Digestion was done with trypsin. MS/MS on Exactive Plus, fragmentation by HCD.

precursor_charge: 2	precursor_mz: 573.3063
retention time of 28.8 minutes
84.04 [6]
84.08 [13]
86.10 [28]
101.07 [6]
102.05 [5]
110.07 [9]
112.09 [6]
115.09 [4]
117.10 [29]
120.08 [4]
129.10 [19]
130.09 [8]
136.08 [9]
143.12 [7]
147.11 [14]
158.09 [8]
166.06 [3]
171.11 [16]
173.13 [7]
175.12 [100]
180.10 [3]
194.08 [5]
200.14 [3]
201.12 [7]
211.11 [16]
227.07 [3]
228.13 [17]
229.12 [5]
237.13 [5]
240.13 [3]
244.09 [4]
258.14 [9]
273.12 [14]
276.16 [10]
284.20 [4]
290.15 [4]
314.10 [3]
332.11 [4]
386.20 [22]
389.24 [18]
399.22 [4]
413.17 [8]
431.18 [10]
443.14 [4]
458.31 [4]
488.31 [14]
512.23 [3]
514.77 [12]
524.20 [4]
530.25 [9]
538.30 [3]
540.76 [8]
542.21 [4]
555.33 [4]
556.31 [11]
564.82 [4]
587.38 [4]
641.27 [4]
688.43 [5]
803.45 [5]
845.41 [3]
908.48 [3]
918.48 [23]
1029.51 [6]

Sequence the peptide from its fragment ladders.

Charge 2+ and m/z 573.3063 put the neutral mass of the precursor at 1144.598 Da.

Series: y; read from: C-terminus; start: water plus a proton (19.018):
y1 147.11: +128.09 = K
y2 276.16: +129.05 = E
y3 389.24: +113.08 = L/I
y4 488.31: +99.07 = V
y5 587.38: +99.07 = V
y6 688.43: +101.05 = T
y7 803.45: +115.02 = D
y8 918.48: +115.03 = D
Going from the last y ion to the whole peptide (MH+): 227.13 = maybe A + R, or L/I + N, or Q + V; order not shown

That gives <gap 227.13>DDTVVLEK; these steps do not settle the rest. Any L could be I.

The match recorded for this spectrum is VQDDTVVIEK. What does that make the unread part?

VQ accounts for the 227.13 gap (calc. 227.127).
Whole peptide: calculated 1144.598 Da, measured 1144.598.

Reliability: 99%
Annotated peaks:
147.11	y1
276.16	y2
389.24	y3
488.31	y4
587.38	y5
688.43	y6
803.45	y7
918.48	y8
228.13	b2
129.10	y1-H2O
130.09	y1-NH3
258.14	y2-H2O
1029.51	y9-NH3
514.77	y9-H2O++
211.11	b2-NH3
542.21	b5-NH3
641.27	b6-NH3
200.14	a2
314.10	internal DDT-H2O
332.11	internal DDT
431.18	internal DDTV
84.04	imm E-H2O
84.08	imm K-NH3
86.10	imm L/I
101.07	imm Q
102.05	imm E